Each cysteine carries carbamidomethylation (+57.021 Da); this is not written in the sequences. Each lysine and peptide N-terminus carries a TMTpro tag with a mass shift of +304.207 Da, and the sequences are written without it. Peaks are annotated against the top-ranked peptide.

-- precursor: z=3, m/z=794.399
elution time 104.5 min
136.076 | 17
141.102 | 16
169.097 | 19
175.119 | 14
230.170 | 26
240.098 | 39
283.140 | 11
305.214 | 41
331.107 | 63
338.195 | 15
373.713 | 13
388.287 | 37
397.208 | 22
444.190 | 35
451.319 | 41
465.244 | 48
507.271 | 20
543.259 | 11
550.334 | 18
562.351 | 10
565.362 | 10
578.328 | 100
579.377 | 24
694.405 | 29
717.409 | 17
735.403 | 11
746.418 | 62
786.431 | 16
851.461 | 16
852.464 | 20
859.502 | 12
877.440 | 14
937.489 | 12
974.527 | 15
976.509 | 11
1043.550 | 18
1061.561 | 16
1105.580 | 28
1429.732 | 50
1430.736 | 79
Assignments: 451.319: y1 +K, 565.362: y2 +N, 694.405: y3 +E, 507.271: b2 +SD, 717.409: b4 +PL, 877.440: b5 +C, 976.509: b6 +V, 136.076: imm Y, 305.214: tag ion
Likeliest peptide: SDPLCVMYTQGMENK
Chance of being right: 0.90
Other contenders: -
Modifications: only the fixed ones; Intensity explained: 19%; Cleavages seen: 7 of 14; From protein: Copine-5 (CPNE5, Q9HCH3); Protein's organism: Homo sapiens; Measured neutral mass: 2380.175 Da; Stretches of unproven order: S1-D2, P3-L4, M7-M12

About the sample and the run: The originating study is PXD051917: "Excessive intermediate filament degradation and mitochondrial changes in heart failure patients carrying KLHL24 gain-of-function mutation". Species of origin: Homo sapiens. Proteolytic enzyme: trypsin. The mass spectrometer used was Orbitrap Exploris 480, with HCD as the fragmentation method.